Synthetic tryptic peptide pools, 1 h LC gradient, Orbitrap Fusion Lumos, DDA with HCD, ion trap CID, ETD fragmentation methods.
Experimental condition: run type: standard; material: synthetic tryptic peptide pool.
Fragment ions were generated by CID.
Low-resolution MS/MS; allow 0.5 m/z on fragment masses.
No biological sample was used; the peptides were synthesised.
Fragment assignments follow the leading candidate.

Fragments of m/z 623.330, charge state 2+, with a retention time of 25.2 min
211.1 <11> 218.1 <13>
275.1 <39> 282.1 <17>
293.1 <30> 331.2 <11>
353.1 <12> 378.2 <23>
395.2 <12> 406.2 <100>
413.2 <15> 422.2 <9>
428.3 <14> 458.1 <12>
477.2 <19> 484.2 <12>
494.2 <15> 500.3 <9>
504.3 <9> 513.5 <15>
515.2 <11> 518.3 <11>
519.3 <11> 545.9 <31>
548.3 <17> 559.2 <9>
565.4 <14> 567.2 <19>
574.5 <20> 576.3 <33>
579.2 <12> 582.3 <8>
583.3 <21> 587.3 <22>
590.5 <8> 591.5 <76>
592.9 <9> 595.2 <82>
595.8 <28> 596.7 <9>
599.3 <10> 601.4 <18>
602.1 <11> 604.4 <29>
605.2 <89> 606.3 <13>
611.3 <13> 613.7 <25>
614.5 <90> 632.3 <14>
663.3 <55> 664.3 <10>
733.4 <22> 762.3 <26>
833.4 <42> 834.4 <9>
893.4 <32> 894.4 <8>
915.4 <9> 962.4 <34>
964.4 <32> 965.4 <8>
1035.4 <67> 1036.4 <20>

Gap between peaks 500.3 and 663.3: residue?
The gap comes to 163.0. The residue that fits is tyrosine (Y), residue mass 163.1.

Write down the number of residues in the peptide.
Its length is 11 residues.

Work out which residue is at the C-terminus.
That is arginine (R).

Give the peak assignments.
- precursor-H2O^2+, 614.5
- y9, 1035.4
- b6, 663.3
- y7, 833.4
- y5, 583.3
- y9 isotope, 1036.4
- y3 or b4, 413.2
- b4-H2O or y3-H2O, 395.2
- b2, 211.1
- y9^2+, 518.3
- b6 isotope, 664.3
- y7 isotope, 834.4
- b5, 500.3

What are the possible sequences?
PLTTSYLGTHR
Confidence: fairly high
Other possibilities: n/a